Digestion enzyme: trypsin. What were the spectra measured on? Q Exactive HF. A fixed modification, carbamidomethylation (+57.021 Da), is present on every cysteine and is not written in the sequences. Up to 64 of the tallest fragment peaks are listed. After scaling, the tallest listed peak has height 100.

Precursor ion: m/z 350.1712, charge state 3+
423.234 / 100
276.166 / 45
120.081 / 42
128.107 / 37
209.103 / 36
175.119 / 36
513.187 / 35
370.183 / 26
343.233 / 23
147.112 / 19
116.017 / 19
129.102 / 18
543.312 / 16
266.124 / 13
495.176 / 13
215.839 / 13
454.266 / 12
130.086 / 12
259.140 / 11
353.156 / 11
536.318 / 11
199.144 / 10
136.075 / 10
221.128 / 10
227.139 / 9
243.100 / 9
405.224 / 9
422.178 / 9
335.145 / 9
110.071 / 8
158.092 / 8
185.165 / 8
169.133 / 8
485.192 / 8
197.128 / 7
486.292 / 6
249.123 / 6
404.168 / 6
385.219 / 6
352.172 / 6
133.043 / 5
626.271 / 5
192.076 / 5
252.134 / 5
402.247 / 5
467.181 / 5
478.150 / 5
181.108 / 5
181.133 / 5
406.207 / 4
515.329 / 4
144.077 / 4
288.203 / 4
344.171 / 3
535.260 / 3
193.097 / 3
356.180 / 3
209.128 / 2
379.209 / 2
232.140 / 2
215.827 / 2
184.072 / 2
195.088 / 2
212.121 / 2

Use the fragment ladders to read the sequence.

A neutral mass of 1047.492 Da follows from the precursor at m/z 350.1712 with charge 3+.

For the y series, read from the C-terminus and start from water plus a proton (19.018):
y1 175.119: +156.101 = R
y2 276.166: +101.047 = T
y3 423.234: +147.068 = F
y4 536.318: +113.084 = L/I
Last y ion to MH+: 512.18 = a gap that this step does not resolve

From the N-terminus, the b series, with one proton (1.007) as its origin:
b2 209.103: +208.096 = a gap that fits A + H (order open)
b3 266.124: +57.021 = G
b4 353.156: +87.032 = S
b5 513.187: +160.031 = C(+57.02)
b6 626.271: +113.084 = L/I
Step from the final b ion to the whole peptide (MH+ - H2O): 404.22 = a gap that this step does not resolve

Sequence with mass gaps: {208.096}GSCLFTR. Any L could be I.

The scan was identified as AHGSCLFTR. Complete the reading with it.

The gap of 208.096 is AH, calculated 208.096.
Calculated mass 1047.492 Da; observed 1047.492 Da.

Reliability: high, 99%
Peak labels: 110.071: imm(H) | 120.081: imm(F) | 133.043: imm(C(cam)) | 158.092: y1-NH3 | 175.119: y1 | 181.108: a2 | 195.088: internal HG | 209.103: b2 | 212.121: y3++ | 221.128: internal FT-CO | 249.123: internal FT | 259.140: y2-NH3 | 266.124: b3 | 276.166: y2 | 335.145: b4-H2O | 344.171: prec-H2O+++ | 353.156: b4 | 405.224: y3-H2O | 406.207: y3-NH3 | 423.234: y3 | 485.192: a5 | 495.176: b5-H2O | 513.187: b5 | 536.318: y4 | 626.271: b6